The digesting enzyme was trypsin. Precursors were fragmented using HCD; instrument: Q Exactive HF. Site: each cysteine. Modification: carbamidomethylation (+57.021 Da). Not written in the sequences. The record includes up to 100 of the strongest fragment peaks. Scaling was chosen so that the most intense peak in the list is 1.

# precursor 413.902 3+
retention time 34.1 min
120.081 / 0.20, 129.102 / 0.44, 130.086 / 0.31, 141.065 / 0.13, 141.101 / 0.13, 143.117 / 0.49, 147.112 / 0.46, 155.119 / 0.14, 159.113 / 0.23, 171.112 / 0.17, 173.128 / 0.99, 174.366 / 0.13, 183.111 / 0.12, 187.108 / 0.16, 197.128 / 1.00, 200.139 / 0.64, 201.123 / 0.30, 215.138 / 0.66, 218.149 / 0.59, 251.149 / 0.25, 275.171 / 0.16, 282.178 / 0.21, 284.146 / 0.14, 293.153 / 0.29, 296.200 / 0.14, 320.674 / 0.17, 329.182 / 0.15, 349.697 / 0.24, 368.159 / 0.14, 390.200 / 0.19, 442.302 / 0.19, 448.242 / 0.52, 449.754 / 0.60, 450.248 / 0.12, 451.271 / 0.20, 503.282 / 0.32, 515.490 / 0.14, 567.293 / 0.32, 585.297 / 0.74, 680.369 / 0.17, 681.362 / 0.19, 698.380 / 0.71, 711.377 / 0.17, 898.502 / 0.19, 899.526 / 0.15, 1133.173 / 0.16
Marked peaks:
147.112 → y1
218.149 → y2
448.242 → y4
585.297 → y5
293.153 → y5^2
698.380 → y6
349.697 → y6^2
898.502 → y8
449.754 → y8^2
129.102 → y1-H2O
130.086 → y1-NH3
200.139 → y2-H2O
201.123 → y2-NH3
329.182 → y3-H2O
567.293 → y5-H2O
284.146 → y5-H2O^2
680.369 → y6-H2O
681.362 → y6-NH3
215.138 → a2
159.113 → int(VS-CO)
187.108 → int(VS)
251.149 → int(LH)
368.159 → int(HTE)
What it could be:
  ELVSLLHTEAK (confidence 99%)
Modifications: none | Molecular formula: C55H94N14O18 | Theoretical neutral mass: 1238.6871 Da | Share of listed intensity explained: 59% | Bonds covered: 6 of 10 | Neutral mass: 1238.684 Da | Order taken from the database: E1-V3, S4-L5, T8-E9